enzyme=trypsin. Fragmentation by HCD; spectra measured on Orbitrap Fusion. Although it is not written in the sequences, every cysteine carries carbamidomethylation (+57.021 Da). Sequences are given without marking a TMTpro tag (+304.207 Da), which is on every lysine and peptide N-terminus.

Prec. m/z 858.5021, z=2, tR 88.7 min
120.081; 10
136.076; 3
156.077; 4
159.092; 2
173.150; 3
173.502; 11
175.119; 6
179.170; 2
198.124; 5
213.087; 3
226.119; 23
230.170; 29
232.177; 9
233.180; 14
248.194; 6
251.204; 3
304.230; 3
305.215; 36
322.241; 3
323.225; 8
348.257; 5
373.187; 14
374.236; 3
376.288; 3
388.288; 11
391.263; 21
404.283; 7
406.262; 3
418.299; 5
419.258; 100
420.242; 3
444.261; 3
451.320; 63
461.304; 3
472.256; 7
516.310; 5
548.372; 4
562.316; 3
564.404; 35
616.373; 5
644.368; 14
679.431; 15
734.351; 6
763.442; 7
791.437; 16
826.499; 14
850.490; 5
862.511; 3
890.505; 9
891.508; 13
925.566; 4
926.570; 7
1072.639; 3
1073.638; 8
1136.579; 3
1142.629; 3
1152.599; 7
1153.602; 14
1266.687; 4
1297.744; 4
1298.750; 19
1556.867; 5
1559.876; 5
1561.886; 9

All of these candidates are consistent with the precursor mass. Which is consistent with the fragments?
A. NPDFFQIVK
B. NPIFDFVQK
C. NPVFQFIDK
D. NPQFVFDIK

NPQFVFDIK, option D. b and y ion matches: 4 for A, 4 for B, 7 for C and 13 for D.

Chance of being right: 0.99
Explained peaks: immonium F 120.081, internal-PQ-CO 198.124, internal-PQ 226.119, tag ion 305.215, internal-PQF 373.187, a1 391.263, b1 419.258, y1 451.320, internal-PQFV 472.256, b2 516.310, y2 564.404, a3 616.373, b3 644.368, y3 679.431, internal-PQFVFD 734.351, a4 763.442, b4 791.437, y4 826.499, a5 862.511, b5 890.505, y5 925.566, y6 1072.639, b7 1152.599, y8 1297.744